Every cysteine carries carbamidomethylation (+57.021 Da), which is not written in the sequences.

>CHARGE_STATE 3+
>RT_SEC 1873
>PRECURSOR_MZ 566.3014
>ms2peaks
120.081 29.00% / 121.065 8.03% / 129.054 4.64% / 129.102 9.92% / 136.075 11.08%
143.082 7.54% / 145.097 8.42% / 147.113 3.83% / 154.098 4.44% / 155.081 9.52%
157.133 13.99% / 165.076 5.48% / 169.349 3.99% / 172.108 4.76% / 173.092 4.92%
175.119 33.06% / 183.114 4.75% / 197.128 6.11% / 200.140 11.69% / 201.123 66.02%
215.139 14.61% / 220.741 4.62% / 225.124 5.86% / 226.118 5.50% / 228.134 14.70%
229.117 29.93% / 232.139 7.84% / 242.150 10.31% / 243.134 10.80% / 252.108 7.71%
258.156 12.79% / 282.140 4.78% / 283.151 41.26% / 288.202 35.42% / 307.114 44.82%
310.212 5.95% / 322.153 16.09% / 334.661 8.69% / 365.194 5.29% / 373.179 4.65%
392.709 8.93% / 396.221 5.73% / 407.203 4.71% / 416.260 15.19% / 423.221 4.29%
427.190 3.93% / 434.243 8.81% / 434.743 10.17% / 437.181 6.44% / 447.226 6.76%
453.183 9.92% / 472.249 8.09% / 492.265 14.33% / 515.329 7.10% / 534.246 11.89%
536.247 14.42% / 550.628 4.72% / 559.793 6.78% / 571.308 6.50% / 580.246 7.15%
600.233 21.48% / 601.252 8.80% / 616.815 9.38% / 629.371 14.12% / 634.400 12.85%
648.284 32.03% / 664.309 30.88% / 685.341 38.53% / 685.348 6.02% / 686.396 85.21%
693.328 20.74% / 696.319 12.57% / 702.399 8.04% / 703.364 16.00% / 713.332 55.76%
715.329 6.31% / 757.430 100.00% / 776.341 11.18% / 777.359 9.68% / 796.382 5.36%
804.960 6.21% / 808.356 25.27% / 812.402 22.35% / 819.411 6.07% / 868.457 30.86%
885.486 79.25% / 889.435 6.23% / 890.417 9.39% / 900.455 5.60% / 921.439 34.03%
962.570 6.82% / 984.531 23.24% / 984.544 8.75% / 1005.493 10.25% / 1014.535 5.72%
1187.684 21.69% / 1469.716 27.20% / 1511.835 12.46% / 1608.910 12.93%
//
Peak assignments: 120.081 (imm. F), 175.119 (y(1)+), 288.202 (y(2)+), 416.260 (y(3)+), 453.183 (b(4)+), 515.329 (y(4)+), 629.371 (y(5)+), 685.341 (a(6)+), 686.396 (y(6)+), 713.332 (b(6)+), 757.430 (y(7)+), 812.402 (b(7)+), 868.457 (y(8)-NH3+), 885.486 (y(8)+), 984.544 (y(9)+)
Interpretation: SNHNFLVQAGNVQLR
Probability correct: 99%
Modifications: none
Monoisotopic mass: 1695.8805 Da
Precursor mass error: +1.1 ppm
Matched intensity: 36%
Bonds covered: 10 of 14
Observed mass: 1695.882 Da

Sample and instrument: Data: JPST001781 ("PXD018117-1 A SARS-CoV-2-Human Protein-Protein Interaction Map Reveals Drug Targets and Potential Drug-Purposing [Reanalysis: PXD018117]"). Proteins were subjected to digestion with trypsin. Acquired on Q Exactive Plus.